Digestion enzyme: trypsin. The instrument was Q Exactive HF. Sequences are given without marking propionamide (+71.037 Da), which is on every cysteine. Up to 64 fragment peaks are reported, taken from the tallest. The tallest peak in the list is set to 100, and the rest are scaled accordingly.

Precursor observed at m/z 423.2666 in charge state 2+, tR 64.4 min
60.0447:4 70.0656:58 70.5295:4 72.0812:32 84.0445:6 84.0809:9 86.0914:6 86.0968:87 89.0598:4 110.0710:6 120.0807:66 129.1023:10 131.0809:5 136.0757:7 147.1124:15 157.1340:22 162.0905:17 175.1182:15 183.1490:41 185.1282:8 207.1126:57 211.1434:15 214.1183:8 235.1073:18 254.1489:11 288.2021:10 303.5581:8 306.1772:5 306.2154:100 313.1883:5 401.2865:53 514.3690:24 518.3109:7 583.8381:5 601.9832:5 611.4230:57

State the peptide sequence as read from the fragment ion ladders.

The precursor, m/z 423.2666 with charge state 2+, has neutral mass 844.519 Da.

Take water plus a proton (19.018) as the start and read the y series from the C-terminus:
y1 175.1182: +156.1004 = R
y2 288.2021: +113.0839 = L/I
y3 401.2865: +113.0844 = L/I
y4 514.3690: +113.0825 = L/I
y5 611.4230: +97.0540 = P
The gap from the last y ion to the whole peptide (MH+) is 234.10, which corresponds to a gap (could be A + Y, or F + S, or H + P, in either order)

Sequence with mass gaps: [234.10 Da]PLLLR. L is written for L/I.

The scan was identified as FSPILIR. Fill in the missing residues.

The gap of 234.10 is FS, calculated 234.100.
Whole peptide: calculated 844.517 Da, measured 844.519.

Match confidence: almost certain, 99%
Labelled peaks:
60.0447	immonium S
70.0656	immonium P
86.0968	immonium L/I
120.0807	immonium F
175.1182	y1
183.1490	internal-PI-CO
207.1126	a2
211.1434	internal-PI
235.1073	b2
288.2021	y2
306.2154	y5++
401.2865	y3
514.3690	y4
611.4230	y5